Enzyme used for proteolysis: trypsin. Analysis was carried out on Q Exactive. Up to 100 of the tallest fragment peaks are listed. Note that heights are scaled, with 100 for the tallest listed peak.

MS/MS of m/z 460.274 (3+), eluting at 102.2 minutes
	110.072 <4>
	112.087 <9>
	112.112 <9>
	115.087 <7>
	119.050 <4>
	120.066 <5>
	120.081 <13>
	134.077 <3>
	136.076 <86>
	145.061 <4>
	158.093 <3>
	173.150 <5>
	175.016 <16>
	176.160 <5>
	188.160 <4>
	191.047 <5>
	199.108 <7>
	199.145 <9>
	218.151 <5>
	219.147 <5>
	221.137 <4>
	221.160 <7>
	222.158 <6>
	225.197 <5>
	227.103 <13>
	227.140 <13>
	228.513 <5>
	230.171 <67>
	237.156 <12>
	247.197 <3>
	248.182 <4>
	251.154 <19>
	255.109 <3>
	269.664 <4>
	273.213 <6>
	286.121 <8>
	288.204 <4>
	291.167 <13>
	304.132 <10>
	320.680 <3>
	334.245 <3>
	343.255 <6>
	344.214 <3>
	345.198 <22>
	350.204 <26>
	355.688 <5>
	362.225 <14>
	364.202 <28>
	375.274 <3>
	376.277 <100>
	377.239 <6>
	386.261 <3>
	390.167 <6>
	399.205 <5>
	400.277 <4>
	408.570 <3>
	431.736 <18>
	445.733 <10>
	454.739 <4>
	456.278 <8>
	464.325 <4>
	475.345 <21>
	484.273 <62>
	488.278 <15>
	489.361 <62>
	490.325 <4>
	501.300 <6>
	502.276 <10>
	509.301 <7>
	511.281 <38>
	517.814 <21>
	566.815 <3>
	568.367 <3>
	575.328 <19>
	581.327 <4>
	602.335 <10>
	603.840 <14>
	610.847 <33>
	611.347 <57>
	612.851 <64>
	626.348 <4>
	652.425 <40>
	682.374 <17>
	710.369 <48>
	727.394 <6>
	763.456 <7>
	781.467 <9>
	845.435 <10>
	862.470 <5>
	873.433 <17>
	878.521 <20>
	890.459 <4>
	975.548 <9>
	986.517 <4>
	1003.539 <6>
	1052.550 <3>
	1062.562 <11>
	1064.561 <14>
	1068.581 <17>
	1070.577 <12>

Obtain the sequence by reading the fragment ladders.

Precursor m/z 460.274, charge 3+, neutral mass 1377.800 Da.

y ladder (C-terminus first), start = water + proton (19.018):
y1 376.277: +357.259 = K(+229.16)
y2 489.361: +113.084 = L/I
y3 652.425: +163.064 = Y
y4 781.467: +129.042 = E
y5 878.521: +97.054 = P
MH+ minus the last y ion: 500.29 = possibly D + R, after taking off the terminal +229.16 (order not shown)

b series from the N-terminal end, starting value H+ (1.007):
b1 345.198: +344.191 = D with the terminal +229.16
b2 501.300: +156.102 = R
b4 727.394: +226.094 = possibly E + P (order not shown)
b5 890.459: +163.065 = Y
b6 1003.539: +113.080 = L/I
Last b ion to whole peptide (MH+, less water): 357.26 = K(+229.16)

Peptide match (+229.16)-DRPEYLK(+229.16); calc. mass 1377.802 Da. These steps cannot tell L from I.

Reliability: almost certain, 99%
Peak identities: imm. R-NH3 (112.087); imm. Y (136.076); PE-CO internal (199.108); PE internal (227.103); whole tag (230.171); b2^2 (251.154); b3-NH3^2 (291.167); b1 (345.198); b4-NH3^2 (355.688); b4^2 (364.202); y1 (376.277); PEY internal (390.167); b5^2 (445.733); b2-NH3 (484.273); y2 (489.361); b2 (501.300); b6^2 (502.276); y6-NH3^2 (509.301); y6^2 (517.814); b3-NH3 (581.327); y3 (652.425); b4-NH3 (710.369); b4 (727.394); y4-H2O (763.456); y4 (781.467); a5 (862.470); b5-NH3 (873.433); y5 (878.521); b5 (890.459); a6 (975.548); b6-NH3 (986.517); b6 (1003.539)